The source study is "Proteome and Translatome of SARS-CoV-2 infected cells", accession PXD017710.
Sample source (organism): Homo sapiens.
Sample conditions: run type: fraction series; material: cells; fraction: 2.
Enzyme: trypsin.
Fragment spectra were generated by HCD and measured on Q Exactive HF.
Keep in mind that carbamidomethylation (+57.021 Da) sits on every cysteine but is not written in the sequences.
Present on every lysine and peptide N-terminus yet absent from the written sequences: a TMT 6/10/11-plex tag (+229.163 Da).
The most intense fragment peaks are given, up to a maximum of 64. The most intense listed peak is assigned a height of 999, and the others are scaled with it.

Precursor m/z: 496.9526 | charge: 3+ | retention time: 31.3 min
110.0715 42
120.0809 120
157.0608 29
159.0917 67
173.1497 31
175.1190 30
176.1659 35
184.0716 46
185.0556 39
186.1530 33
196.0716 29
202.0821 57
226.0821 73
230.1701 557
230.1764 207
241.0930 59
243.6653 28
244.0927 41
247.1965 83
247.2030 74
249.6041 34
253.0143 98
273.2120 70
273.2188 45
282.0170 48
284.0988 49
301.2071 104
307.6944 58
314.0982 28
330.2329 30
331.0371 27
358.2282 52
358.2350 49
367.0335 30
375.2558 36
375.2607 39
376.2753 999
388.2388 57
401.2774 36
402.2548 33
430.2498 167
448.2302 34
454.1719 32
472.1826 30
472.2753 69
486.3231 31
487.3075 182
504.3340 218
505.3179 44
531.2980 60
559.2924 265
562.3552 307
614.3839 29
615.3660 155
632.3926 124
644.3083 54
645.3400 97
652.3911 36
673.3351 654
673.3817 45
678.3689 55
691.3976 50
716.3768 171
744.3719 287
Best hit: AEENALQQK (prob. 0.99)
PTMs: only the fixed ones
Formula: C58[13C]8H111N15[15N]2O21
Calculated monoisotopic mass: 1487.8350 Da
Mass error: +0.7 ppm
Intensity explained: 63%
Bond coverage: 8 of 8
Protein match: Desmoplakin (DSP, P15924)
Location: 1270-1278
Species: Homo sapiens
Precursor neutral mass: 1487.836 Da
Order not shown by the fragments: none
Fragment assignments: {"int(EN-H2O)": 226.0821, "tag ion": 230.1701, "int(EN)": 244.0927, "a1": 273.2120, "b1": 301.2071, "y1": 376.2753, "a2": 402.2548, "b2": 430.2498, "y2-H2O": 486.3231, "y2-NH3": 487.3075, "y2": 504.3340, "a3": 531.2980, "b3": 559.2924, "y3-H2O": 614.3839, "y3-NH3": 615.3660, "y3": 632.3926, "a4": 645.3400, "b4": 673.3351, "a5": 716.3768, "b5": 744.3719}